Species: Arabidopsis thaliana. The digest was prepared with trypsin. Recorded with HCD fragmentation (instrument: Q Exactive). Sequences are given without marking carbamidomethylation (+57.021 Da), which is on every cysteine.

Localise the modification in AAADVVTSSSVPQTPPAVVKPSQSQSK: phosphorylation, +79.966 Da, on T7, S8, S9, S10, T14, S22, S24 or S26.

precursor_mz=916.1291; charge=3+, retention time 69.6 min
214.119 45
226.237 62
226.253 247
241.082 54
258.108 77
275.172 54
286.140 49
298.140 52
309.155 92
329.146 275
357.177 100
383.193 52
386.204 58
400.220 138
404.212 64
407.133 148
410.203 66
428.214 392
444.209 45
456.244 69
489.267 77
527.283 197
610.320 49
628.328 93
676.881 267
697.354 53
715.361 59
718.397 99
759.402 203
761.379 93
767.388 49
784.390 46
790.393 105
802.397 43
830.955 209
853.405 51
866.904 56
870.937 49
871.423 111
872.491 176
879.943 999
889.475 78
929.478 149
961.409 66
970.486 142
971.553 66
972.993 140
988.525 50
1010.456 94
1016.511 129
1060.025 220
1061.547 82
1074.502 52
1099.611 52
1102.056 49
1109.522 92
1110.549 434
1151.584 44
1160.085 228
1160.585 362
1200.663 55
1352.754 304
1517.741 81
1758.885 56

Fits T14, not S10: y16^2 at 879.943, y17^2 at 929.478 and y16 at 1758.885. Putting the modification on T14 matches y16^2 at 879.943, y17^2 at 929.478 and y18^2 at 972.993; putting it on S9 does not. The evidence from y16^2 at 879.943, y17^2 at 929.478 and y18^2 at 972.993 fits T14 and not S8. Site: T14. Peptide: AAADVVTSSSVPQT[+79.9663]PPAVVKPSQSQSK.

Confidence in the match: confident
Peaks accounted for: 761.379 is y7, 889.475 is y8, 1352.754 is y13, 676.881 is y13^2, 767.388 is y14^2, 1758.885 is y16, 879.943 is y16^2, 929.478 is y17^2, 972.993 is y18^2, 1016.511 is y19^2, 1060.025 is y20^2, 1110.549 is y21^2, 1160.085 is y22^2, 214.119 is b3, 329.146 is b4, 428.214 is b5, 527.283 is b6, 628.328 is b7, 715.361 is b8, 802.397 is b9, 718.397 is y14-H3PO4^2, 830.955 is y16-H3PO4^2, 870.937 is y16-H2O^2, 410.203 is b5-H2O, 610.320 is b7-H2O, 697.354 is b8-H2O, 784.390 is b9-H2O, 871.423 is b10-H2O, 970.486 is b11-H2O, 400.220 is a5, 258.108 is int(AAD), 286.140 is int(ADV), 357.177 is int(AADV), 407.133 is int(PQT[+79.9663]), 1160.585 is y22^2 13C